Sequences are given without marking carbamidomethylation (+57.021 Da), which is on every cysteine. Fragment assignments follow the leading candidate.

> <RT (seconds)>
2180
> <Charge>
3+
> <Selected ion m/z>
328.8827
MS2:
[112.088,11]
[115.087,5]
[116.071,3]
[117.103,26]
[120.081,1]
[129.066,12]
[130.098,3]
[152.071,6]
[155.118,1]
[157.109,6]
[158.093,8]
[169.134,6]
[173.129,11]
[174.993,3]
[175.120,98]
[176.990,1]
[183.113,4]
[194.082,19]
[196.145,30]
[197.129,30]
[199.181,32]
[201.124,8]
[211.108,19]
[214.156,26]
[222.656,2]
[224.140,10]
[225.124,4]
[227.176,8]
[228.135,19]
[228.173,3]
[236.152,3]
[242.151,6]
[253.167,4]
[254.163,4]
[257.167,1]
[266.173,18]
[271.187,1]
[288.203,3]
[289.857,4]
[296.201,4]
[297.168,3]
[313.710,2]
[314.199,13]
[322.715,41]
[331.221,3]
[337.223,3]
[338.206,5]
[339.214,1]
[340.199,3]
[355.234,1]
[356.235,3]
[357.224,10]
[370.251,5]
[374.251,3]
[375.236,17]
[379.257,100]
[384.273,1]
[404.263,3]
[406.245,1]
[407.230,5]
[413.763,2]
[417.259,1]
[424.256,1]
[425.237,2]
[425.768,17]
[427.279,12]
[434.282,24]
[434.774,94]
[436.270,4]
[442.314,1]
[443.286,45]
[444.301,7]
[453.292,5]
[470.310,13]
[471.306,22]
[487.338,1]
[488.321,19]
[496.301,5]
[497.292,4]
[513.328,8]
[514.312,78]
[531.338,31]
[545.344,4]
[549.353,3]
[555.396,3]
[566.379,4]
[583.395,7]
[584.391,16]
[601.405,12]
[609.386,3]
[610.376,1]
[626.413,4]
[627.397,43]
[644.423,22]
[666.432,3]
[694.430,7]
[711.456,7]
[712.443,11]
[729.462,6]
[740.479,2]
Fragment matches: imm(R-NH3) (112.088); y1-H2O (157.109); y1-NH3 (158.093); int(LS-CO) (173.129); y1 (175.120); int(LS-H2O) (183.113); int(IL-CO) (199.181); int(LS) (201.124); b2-NH3 (211.108); int(QI-CO) (214.156); y3^2 (222.656); int(IL) (227.176); b2 (228.135); int(QI) (242.151); y4-H2O^2 (257.167); y4^2 (266.173); y5-H2O^2 (313.710); y2-NH3 (314.199); y5^2 (322.715); y2 (331.221); int(SLR-H2O) (339.214); int(QIL) (355.234); int(SLR) (357.224); y6-H2O^2 (370.251); y6^2 (379.257); y3-NH3 (427.279); y7-H2O^2 (434.282); y7-NH3^2 (434.774); y7^2 (443.286); y3 (444.301); int(LSLR) (470.310); y4-H2O (513.328); y4-NH3 (514.312); y4 (531.338); y5-H2O (626.413); y5-NH3 (627.397); y5 (644.423); y6-NH3 (740.479)
Candidate sequences:
1) VQILSLRR - low
2) VQLLSIRR - low
Mass alone cannot separate the I and L versions.
Measured neutral mass: 983.626 Da

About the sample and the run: In terms of species, the sample is from Homo sapiens. Digestion was done with trypsin. Fragmentation used: HCD.